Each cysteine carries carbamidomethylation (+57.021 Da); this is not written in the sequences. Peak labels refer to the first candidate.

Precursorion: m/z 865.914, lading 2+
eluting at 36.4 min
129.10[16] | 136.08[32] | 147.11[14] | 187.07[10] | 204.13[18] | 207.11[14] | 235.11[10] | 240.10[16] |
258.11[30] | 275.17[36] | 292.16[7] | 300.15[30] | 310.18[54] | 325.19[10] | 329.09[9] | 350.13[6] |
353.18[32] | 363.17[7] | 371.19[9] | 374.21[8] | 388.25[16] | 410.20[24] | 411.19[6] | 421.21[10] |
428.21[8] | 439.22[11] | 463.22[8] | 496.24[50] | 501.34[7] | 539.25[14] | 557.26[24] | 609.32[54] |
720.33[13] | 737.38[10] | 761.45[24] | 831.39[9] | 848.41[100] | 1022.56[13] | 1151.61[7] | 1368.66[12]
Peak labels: y1 +K 147.11, y2 +G 204.13, y3 +A 275.17, y4 +I 388.25, y5 +L 501.34, y7 +PY 761.45, y10 +GGF 1022.56, y11 +E 1151.61, y13 +GC 1368.66, b2 +YA 235.11, b3 +Q 363.17, y1-18 129.10, a2 207.11, PYL internal 374.21, immonium Y 136.08
Best match: YAQGCEGGFPYLIAGK (0.99)
Mods: only the fixed ones
Formula: C79H115N19O23S
Theoretical neutral mass: 1729.8134 Da
Bond coverage: 10 of 15
Protein: Dipeptidyl peptidase 1 (CTSC, P53634)
Species: Homo sapiens
Precursor neutral mass: 1729.813 Da

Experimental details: The sample originates from Homo sapiens. Conditions of this sample: material: urine; clinical group: healthy; extract: protein fraction (ultrafiltration retentate, digested); fraction: fraction 3-5; method: LC-MS/MS, Q Exactive. Tandem mass spectra were obtained by HCD.